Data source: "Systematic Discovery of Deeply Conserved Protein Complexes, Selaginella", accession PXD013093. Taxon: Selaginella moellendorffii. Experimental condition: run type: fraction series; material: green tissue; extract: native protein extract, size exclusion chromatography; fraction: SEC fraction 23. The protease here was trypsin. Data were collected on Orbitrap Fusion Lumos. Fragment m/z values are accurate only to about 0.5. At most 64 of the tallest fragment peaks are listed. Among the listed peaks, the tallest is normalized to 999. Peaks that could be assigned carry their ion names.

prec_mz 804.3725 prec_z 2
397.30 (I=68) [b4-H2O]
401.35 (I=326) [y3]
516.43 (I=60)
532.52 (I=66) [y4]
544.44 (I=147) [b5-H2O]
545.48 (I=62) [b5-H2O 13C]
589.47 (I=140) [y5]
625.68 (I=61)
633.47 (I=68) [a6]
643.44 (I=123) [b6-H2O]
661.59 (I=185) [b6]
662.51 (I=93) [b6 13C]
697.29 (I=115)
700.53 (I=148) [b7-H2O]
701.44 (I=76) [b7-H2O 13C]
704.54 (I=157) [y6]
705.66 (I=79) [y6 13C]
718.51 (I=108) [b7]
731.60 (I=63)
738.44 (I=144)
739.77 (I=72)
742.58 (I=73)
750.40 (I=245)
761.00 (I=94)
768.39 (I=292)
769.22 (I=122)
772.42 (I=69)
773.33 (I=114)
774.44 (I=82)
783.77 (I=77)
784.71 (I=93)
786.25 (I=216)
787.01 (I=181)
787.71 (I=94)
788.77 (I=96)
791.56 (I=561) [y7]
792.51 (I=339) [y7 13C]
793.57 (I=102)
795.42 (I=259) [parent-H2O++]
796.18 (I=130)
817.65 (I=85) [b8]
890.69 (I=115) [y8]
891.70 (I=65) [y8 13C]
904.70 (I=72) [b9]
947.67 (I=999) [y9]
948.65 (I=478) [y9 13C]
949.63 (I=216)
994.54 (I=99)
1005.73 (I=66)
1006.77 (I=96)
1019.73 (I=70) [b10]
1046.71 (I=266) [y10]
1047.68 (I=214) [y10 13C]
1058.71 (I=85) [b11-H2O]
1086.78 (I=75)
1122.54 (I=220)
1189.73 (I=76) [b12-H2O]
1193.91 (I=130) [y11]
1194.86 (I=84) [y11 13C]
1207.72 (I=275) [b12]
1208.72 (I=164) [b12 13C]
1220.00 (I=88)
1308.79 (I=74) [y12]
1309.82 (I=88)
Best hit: EGIDFVGVSDGMPER
Estimated confidence: 99%
Also possible: none found
Molecular formula: C68H106N18O25S | Calculated monoisotopic mass: 1606.7297 Da | Share of listed intensity explained: 64% | Cleavages seen: 10 of 14 | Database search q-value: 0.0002 | Observed mass: 1606.730 Da | Stretches of unproven order: E1-I3, P13-R15